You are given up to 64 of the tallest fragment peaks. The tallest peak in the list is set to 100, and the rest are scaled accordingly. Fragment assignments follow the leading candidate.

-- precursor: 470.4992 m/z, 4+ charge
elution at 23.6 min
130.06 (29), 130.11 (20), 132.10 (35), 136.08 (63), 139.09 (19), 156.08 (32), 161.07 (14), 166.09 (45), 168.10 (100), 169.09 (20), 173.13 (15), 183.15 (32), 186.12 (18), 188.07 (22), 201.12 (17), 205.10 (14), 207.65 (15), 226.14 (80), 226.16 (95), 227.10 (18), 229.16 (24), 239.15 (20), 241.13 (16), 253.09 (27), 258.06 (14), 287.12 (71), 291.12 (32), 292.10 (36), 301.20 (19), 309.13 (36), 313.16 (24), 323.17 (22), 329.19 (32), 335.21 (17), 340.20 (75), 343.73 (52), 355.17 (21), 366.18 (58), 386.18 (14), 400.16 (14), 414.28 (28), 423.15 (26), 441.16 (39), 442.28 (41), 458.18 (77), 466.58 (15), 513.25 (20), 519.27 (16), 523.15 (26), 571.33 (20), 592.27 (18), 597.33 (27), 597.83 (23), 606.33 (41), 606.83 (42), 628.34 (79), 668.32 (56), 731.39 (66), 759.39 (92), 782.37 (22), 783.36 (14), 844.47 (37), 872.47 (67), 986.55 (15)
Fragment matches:
287.12 y2 +HM
458.18 y4 +GN
668.32 y6 +PL
782.37 y7 +N
329.19 b3 +TRA
442.28 b4 +I
628.34 b6 +EG
759.39 b7 +M
872.47 b8 +L
606.33 b11(2+) +PKN
441.16 y4-NH3
241.13 b2-NH3
597.33 b11-H2O(2+)
597.83 b11-NH3(2+)
731.39 b14-NH3(2+)
301.20 a3
414.28 a4
844.47 a8
309.13 internal-GNH
340.20 internal-PKN
519.27 internal-PLGNH
606.83 b11(2+) isotope
Interpretation: TRAIEGMLPKNPLGNHM
Estimated confidence: 0.99
Other candidates: none in contention
Mods: none; Precursor mass error: +3.9 ppm; Backbone bonds with an ion: 9 of 16; From protein: Large ribosomal subunit protein uL13 (rplM, A0A0K2GC42); Residues: 102-118; Taxon: Nitrospira moscoviensis; Precursor neutral mass: 1877.968 Da; Termini: one end was not made by the enzyme; Order taken from the database: T1-A3, E5-G6, P9-K10, P12-L13, G14-N15, H16-M17

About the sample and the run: Biological source: Nitrospira moscoviensis. Sample conditions: strain: M-1; genome: NZ_CP011801.1; material: cells; medium: NOB mineral salts medium with nitrite; setting: membrane bioreactor, steady state; extract: membrane protein fraction (DDM solubilised). The peptides result from digestion with chymotrypsin. Mass spectrometer used: Q Exactive.